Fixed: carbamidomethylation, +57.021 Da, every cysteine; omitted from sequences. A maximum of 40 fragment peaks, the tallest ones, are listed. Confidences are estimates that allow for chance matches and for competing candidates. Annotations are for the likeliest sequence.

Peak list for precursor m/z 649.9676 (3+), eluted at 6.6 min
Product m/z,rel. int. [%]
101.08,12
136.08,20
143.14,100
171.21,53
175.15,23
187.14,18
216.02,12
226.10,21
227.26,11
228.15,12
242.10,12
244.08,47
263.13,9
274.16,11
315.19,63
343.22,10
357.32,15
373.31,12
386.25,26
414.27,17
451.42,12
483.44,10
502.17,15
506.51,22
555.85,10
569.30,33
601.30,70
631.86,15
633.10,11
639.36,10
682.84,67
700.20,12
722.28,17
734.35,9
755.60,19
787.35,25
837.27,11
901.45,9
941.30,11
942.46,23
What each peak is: 175.15 y1 +R, 274.16 y2 +V, 373.31 y3 +V, 187.14 y3^2, 639.36 y5 +HE, 901.45 y7 +DM[+15.9949], 601.30 y10^2 +GDQ, 682.84 y11^2 +Y, 171.21 b2 +AV, 242.10 b3 +A, 357.32 b4 +D, 143.14 a2, 451.42 y7^2 or b9-18^2, 136.08 imm(Y)
Peptide matches:
  AVADQVYGDQDM[+15.9949]HEVVR, 0.99
Mods: oxidation on M12
Molecular formula: C81H126N24O30S
Monoisotopic mass: 1946.8792 Da
Error: +0.9 ppm
Backbone bonds with an ion: 10 of 16
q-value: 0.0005

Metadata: Digested with trypsin. Measured on Orbitrap Fusion Lumos. Fragments were measured at unit resolution, so match them within 0.5 m/z.